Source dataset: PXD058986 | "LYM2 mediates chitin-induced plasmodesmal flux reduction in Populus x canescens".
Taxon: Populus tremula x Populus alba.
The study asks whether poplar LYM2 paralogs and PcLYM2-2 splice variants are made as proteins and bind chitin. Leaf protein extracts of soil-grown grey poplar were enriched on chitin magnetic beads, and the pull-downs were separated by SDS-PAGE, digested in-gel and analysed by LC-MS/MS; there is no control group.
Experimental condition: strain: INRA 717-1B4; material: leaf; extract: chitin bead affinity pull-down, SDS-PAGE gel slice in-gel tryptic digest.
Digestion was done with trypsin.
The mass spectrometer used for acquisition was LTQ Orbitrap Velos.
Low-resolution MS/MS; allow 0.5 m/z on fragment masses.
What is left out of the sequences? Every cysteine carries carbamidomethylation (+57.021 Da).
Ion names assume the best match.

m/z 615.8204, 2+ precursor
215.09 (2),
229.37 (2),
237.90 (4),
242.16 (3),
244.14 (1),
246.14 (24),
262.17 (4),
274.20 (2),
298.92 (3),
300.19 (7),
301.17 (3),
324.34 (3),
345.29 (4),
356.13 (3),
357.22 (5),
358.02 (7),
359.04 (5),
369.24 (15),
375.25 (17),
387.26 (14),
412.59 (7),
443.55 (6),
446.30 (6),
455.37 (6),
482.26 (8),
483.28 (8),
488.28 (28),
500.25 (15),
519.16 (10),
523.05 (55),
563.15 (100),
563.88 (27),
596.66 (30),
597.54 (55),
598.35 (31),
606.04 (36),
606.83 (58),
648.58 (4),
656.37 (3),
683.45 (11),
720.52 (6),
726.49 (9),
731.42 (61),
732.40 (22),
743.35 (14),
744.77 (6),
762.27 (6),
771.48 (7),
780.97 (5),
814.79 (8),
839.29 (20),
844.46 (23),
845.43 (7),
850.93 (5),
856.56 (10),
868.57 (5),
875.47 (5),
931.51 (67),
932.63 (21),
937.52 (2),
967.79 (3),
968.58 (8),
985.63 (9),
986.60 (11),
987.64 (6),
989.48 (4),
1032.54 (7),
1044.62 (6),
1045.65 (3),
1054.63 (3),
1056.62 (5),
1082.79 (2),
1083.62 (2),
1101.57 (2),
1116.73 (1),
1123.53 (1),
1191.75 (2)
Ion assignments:
246.14 → y2 +AR
375.25 → y3 +E
488.28 → y4 +L
731.42 → y6 +NE
844.46 → y7 +L
931.51 → y8 +S
1044.62 → y9 +I
523.05 → y9²⁺
300.19 → b3 +GEI
387.26 → b4 +S
500.25 → b5 +L
743.35 → b7 +NE
856.56 → b8 +L
985.63 → b9 +E
1056.62 → b10 +A
369.24 → b4-H2O
482.26 → b5-H2O
606.83 → precursor-H2O²⁺
732.40 → y6 iso1
845.43 → y7 iso1
932.63 → y8 iso1
1045.65 → y9 iso1
Putative IDs:
1. GEISLNELEAR (confident, 99%)
Modifications: none; Monoisotopic mass: 1229.6252 Da; Mass error: +0.9 ppm; Neutral mass: 1229.626 Da; Residues whose order the peaks leave open: G1-E2, N6-E7